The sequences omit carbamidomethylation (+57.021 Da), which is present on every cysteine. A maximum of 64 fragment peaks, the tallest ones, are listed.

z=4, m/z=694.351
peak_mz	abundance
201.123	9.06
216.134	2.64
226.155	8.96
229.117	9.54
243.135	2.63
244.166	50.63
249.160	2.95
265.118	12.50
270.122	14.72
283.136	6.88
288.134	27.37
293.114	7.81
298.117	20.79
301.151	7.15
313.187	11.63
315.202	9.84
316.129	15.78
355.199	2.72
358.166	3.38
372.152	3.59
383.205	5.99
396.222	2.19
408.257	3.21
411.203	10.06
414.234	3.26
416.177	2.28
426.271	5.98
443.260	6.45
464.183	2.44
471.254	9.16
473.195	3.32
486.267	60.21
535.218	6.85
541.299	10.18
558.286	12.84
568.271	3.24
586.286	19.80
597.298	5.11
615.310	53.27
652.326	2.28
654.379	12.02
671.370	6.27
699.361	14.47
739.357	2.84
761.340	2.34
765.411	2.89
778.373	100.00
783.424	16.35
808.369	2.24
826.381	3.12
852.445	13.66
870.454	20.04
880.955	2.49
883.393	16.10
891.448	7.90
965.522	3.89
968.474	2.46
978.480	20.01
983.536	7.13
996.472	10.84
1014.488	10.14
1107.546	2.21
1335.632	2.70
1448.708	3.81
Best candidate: EWIDGKDGIPSKIDLESIYEGNAPK
Match confidence: almost certain
Theoretical neutral mass: 2773.3810 Da
Precursor neutral mass: 2773.375 Da
Order not fixed by the main ion series: E1-W2, I3-I9, P10-I13, D14-E16, G21-N22, P24-K25
Marked peaks:
mz,ion
201.123,internal SI
216.134,internal SK
226.155,y2-H2O+
229.117,internal ID
243.135,internal LE
244.166,y2+
265.118,internal YE-CO
288.134,a2+
293.114,internal YE
298.117,b2-H2O+
301.151,internal DGK
313.187,internal PSK
315.202,y3+
316.129,b2+
355.199,internal GIPS
372.152,internal EGNA
411.203,b3-H2O+
414.234,internal IDGK
416.177,internal DGKD
426.271,internal IPSK
486.267,y5+
541.299,internal PSKID
597.298,y6-H2O+
615.310,y6+
654.379,internal PSKIDL
761.340,y7-NH3+
778.373,y7+
826.381,b7-H2O+
880.955,y16++
883.393,b8-H2O+
891.448,y8+
978.480,y9+
996.472,b9-H2O+
1014.488,b9+
1335.632,y12+

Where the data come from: This sample is of Verticillium dahliae JR2 origin. Experimental condition: strain: JR2; material: mycelium; medium: potato dextrose medium; time: 5 days growth; extract: GFP-Trap pull-down eluate. Protease: trypsin. Instrument for these spectra: Q Exactive HF. Note that fragments of known charge are reported as if singly charged.